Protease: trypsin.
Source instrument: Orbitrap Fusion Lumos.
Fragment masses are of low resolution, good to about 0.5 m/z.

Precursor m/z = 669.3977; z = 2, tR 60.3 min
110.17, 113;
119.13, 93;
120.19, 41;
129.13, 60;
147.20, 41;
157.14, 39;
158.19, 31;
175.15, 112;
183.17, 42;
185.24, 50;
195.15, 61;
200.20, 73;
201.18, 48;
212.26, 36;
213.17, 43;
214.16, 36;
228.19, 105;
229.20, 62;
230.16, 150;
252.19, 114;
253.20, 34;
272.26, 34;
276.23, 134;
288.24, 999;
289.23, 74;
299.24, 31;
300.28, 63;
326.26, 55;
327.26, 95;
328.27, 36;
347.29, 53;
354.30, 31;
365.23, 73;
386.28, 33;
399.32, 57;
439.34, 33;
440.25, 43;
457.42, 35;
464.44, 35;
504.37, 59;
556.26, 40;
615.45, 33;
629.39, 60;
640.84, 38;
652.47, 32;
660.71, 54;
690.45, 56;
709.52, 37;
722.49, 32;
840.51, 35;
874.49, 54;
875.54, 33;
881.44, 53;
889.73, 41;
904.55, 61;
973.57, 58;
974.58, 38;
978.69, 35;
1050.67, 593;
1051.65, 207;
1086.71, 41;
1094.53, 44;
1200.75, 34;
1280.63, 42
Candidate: LNVLLRPEDLR
Chance of being right: 99%
Other contenders: none close
Modifications: none; Calculated mass: 1336.7827 Da; Precursor error: -1.4 ppm; Share of listed intensity explained: 49%; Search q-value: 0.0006; Neutral mass: 1336.781 Da
Ions assigned: 157.14 y1-H2O | 175.15 y1 | 200.20 a2 | 228.19 b2 | 288.24 y2 | 299.24 a3 | 327.26 b3 | 386.28 y3-NH3 | 440.25 b4 | 629.39 y5 | 709.52 b6 | 881.44 y7-NH3 | 1050.67 b9 | 1051.65 b9 M+1